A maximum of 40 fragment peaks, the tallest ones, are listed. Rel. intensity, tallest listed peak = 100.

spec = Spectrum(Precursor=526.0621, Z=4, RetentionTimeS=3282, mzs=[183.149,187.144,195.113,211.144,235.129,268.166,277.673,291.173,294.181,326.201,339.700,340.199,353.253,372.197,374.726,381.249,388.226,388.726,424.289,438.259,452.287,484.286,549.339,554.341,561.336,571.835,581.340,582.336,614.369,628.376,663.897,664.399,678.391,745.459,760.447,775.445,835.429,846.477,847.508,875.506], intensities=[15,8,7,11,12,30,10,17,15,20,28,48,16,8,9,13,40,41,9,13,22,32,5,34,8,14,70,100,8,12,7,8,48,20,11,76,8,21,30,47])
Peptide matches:
#1 GR[+14.0157]SGPLPPVPLGIAPPPPTPR[+14.0157] | high, 85%
Monoisotopic mass: 2100.2208 Da
Precursor mass error: -0.7 ppm
Explained intensity: 89%
Cleavages seen: 12 of 20
Protein match: Actin nucleation-promoting factor WAS (WAS, P42768)
Position in protein: 337-357
Taxon: Homo sapiens
Fragment matches: 183.149 [int(PL-CO)], 195.113 [int(PP)], 211.144 [int(PL)], 235.129 [b5++], 268.166 [int(GPL)], 291.173 [y5++], 294.181 [int(PPV)], 339.700 [y6++], 340.199 [b7++], 372.197 [b4+], 381.249 [int(PLGI)], 388.226 [y7++], 388.726 [b8++], 438.259 [b9++], 452.287 [int(PLGIA)], 484.286 [y4+], 549.339 [int(PLGIAP)], 554.341 [a6+], 561.336 [int(PPVPLG)], 571.835 [b12++], 581.340 [y5+], 582.336 [b6+], 628.376 [b13++], 663.897 [b14++], 664.399 [b14++ isotope], 678.391 [y6+], 760.447 [y15++], 775.445 [y7+], 846.477 [y8+], 847.508 [a9+], 875.506 [b9+]

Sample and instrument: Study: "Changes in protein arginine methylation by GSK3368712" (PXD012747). The sample analysed here came from Homo sapiens. The protein sample was treated with trypsin for digestion. Note that fragmentation was by HCD.